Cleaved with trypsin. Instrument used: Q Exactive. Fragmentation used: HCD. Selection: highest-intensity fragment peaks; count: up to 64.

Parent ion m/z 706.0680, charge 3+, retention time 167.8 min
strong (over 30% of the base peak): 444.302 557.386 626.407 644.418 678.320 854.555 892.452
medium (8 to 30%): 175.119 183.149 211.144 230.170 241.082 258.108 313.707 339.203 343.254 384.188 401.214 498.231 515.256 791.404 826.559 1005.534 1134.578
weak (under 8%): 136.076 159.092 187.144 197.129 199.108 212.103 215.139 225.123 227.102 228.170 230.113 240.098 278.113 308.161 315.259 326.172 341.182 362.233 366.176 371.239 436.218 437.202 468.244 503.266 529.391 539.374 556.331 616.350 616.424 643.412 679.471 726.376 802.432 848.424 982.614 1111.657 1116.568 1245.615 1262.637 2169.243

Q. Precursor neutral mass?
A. 2115.182 Da, which is the difference m/z − 1.00728 multiplied by 3.

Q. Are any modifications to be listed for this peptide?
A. Yes. Mods: a TMT 6/10/11-plex tag on the N-terminus.

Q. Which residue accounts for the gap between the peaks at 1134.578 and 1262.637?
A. Between the peaks lies a gap of 128.059, matching glutamine (Q), for which the residue mass is 128.059.

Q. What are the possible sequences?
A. (tmt)-ITISPLQELTLYNPER (prob. 99%)

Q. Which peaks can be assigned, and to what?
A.
136.076: Y immonium
175.119: y1
183.149: int(PL-CO)
187.144: int(TI-CO)
197.129: int(TI-H2O)
199.108: int(PE-CO)
211.144: int(PL)
212.103: int(NP)
215.139: int(TI)
227.102: int(PE)
230.113: int(QE-CO)
230.170: intact tag
240.098: int(QE-H2O)
258.108: int(QE)
278.113: int(YN)
315.259: a1
339.203: int(PLQ)
343.254: b1
384.188: y3-NH3
401.214: y3
444.302: b2
468.244: int(PLQE)
498.231: y4-NH3
515.256: y4
529.391: a3
539.374: b3-H2O
557.386: b3
616.424: a4
626.407: b4-H2O
644.418: b4
678.320: y5
791.404: y6
826.559: a6
854.555: b6
892.452: y7
982.614: b7
1005.534: y8
1111.657: b8
1116.568: y9-H2O
1134.578: y9
1245.615: y10-NH3
1262.637: y10

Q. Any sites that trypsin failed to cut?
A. No missed sites.

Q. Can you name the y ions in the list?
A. y1, y3, y4, y5, y6, y7, y8, y9 and y10.